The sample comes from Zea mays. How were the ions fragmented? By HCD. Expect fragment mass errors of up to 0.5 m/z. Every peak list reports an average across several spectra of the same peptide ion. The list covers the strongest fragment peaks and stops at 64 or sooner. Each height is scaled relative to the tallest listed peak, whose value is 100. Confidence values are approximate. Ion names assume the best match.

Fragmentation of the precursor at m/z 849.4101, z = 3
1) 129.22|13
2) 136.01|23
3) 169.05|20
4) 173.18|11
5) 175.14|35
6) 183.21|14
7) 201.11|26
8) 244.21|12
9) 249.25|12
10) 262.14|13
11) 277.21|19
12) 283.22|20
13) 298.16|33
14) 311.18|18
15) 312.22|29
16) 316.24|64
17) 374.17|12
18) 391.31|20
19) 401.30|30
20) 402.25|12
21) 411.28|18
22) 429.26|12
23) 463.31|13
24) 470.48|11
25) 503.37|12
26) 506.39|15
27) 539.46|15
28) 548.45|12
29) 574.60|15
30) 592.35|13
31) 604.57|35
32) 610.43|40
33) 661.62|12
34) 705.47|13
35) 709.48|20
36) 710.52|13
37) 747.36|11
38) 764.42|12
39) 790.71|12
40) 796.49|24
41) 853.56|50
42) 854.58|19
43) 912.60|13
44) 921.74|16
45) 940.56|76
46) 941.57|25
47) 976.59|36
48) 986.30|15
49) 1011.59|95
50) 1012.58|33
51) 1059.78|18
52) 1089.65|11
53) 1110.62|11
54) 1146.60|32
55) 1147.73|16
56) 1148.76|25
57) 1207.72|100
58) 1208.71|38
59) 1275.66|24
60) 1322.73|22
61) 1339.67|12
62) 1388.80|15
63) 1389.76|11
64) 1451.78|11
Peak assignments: [(175.14, "y1"), (312.22, "y2"), (411.28, "y3"), (539.46, "y4"), (610.43, "y5"), (709.48, "y6"), (796.49, "y7"), (853.56, "y8"), (940.56, "y9"), (1011.59, "y10"), (506.39, "y10++"), (1110.62, "y11"), (1207.72, "y12"), (604.57, "y12++"), (1322.73, "y13"), (1451.78, "y14"), (921.74, "y17++"), (986.30, "y18++"), (201.11, "b2"), (316.24, "b3"), (429.26, "b4"), (705.47, "b6"), (1339.67, "b11"), (592.35, "y5-H2O"), (912.60, "y17-H2O++"), (183.21, "b2-H2O"), (298.16, "b3-H2O"), (173.18, "a2"), (401.30, "a4"), (548.45, "b9++ or a5"), (1059.78, "y19++ or b20-H2O++"), (854.58, "y8 M+1"), (941.57, "y9 M+1"), (1012.58, "y10 M+1"), (1208.71, "y12 M+1")]
Best match: LSDIFENFEEDPVASGSVAQVHR (confidence 99%)
Modified residues: none | Elemental formula: C111H168N30O39 | Explained intensity: 68% | Bonds covered: 19 of 22 | Order not shown by the fragments: L1-S2, N7-E9